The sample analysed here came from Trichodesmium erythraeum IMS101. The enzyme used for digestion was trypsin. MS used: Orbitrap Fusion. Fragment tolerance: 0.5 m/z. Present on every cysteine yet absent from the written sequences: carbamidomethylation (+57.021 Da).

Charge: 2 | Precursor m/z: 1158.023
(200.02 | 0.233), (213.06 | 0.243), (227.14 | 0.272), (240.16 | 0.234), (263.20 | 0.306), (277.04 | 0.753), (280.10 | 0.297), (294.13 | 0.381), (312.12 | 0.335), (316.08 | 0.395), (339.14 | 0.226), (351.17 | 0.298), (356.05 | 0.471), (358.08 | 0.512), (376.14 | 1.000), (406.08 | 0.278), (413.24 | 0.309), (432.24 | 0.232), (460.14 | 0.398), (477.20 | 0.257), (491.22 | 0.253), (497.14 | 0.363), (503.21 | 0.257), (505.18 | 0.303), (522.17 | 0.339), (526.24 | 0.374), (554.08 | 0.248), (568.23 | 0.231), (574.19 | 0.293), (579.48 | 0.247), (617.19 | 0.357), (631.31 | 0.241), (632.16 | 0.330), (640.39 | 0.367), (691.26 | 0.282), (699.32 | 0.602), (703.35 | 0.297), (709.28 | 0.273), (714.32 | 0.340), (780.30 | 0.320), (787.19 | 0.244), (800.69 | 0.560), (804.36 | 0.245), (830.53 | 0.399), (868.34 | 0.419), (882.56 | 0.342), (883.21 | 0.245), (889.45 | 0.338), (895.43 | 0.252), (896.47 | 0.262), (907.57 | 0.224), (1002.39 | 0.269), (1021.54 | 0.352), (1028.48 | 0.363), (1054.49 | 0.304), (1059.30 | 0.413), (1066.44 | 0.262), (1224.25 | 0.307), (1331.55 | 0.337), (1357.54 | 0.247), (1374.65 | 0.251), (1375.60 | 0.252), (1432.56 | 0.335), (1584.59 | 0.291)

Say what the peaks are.
294.13 y2 +FK; 699.32 y5 +YQN; 830.53 y6 +M; 1002.39 y8 +TA; 1059.30 y9 +G; 1374.65 y11 +WE; 1584.59 y13 +PI; 277.04 b2 +M[+15.9949]E; 376.14 b3 +V; 1357.54 y11-NH3; 358.08 b3-H2O; 574.19 a5; 703.35 a6; 1375.60 y11+i

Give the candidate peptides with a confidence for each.
M[+15.9949]EVPEEPIWEGTAMYQNFK
ID confidence: 0.99
Close rivals: n/a

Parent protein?
Glycogen synthase (glgA, Q113E3), residues 51 to 69.

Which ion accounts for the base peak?
m/z 376.14 = b3; the first 3 residues (MEV), charge 1+.

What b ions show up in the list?
b2 and b3.